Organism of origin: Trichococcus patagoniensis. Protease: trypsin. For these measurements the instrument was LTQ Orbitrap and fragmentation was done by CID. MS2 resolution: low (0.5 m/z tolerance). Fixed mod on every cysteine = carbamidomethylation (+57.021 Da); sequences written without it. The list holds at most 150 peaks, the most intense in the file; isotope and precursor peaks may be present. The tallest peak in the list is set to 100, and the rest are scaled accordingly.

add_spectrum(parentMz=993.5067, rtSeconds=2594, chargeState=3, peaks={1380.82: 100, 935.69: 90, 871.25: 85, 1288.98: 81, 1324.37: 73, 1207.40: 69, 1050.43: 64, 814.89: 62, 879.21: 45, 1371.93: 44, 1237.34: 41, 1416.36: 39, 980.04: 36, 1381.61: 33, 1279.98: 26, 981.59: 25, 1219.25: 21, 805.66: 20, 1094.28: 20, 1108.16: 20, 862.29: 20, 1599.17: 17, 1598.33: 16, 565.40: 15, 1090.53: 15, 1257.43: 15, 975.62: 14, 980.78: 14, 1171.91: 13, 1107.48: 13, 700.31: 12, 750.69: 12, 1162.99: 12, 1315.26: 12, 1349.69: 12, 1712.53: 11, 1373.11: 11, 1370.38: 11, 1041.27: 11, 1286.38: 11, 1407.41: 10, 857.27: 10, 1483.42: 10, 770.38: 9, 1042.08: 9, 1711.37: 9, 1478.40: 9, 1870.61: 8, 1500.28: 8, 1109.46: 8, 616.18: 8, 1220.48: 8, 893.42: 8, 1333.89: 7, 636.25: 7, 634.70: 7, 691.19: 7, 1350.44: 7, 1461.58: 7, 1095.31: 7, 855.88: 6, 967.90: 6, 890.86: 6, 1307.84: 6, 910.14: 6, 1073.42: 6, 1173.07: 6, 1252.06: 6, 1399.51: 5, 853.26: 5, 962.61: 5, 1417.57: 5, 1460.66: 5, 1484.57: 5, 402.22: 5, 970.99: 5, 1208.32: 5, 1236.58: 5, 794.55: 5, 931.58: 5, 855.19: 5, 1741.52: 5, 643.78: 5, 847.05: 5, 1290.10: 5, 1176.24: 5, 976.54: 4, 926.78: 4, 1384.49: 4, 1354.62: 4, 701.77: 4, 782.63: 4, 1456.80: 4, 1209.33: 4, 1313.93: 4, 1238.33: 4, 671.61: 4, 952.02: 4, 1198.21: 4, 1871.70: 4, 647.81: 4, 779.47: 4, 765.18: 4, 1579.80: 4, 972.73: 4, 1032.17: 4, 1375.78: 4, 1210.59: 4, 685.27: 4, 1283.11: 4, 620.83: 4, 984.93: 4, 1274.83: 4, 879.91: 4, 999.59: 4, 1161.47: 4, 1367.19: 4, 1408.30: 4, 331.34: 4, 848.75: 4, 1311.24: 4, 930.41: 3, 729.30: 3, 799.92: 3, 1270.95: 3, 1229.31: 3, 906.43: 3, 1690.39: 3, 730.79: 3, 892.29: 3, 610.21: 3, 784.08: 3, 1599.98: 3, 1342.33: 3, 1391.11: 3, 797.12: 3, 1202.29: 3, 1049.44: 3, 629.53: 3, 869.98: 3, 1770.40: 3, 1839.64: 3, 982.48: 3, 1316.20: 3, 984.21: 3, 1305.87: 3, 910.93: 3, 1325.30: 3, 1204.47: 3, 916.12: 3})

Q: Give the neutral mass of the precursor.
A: Using (m/z − 1.00728) × 3, the mass is 2977.498 Da.

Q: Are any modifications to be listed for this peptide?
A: Yes, the peptide has oxidation on M1.

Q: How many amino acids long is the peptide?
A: 27 residues in total.

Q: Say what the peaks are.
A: y6 (636.25); b12 2+ (700.31); b13 2+ (750.69); y7 (765.18); b14-H2O 2+ (770.38); b15-H2O 2+ (805.66); b15 2+ (814.89); b16-H2O 2+ or y8-NH3 (862.29); b16 2+ (871.25); y8 (879.21); b17 2+ (935.69); y9 (980.04); b19-H2O 2+ (1041.27); b19 2+ (1050.43); b20 2+ (1107.48); y10 (1108.16); b21-H2O 2+ (1162.99); b21 2+ (1171.91); b22 2+ (1207.40); y11-H2O (1219.25); y11 (1237.34); y11 isotope (1238.33); y23 2+ (1252.06); b23-H2O 2+ (1279.98); b11 (1286.38); b23 2+ (1288.98); b24 2+ (1324.37); y12 (1350.44); y25 2+ or b25 2+ (1380.82); b12 (1399.51); y26 2+ or b26 2+ (1416.36); y14 (1478.40); b13 (1500.28); b16 (1741.52); b17 (1870.61); b17 isotope (1871.70)

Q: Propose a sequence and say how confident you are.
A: M(ox)AEQPIREDSLLTGALEQTNEAYALAK - 99%

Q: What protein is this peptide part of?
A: GDP-L-fucose synthase (fcl, A0A2T5IQ35), residues 115 to 141.

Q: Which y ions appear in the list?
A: y6, y7, y8, y9, y10, y11, y12, y14 and y23.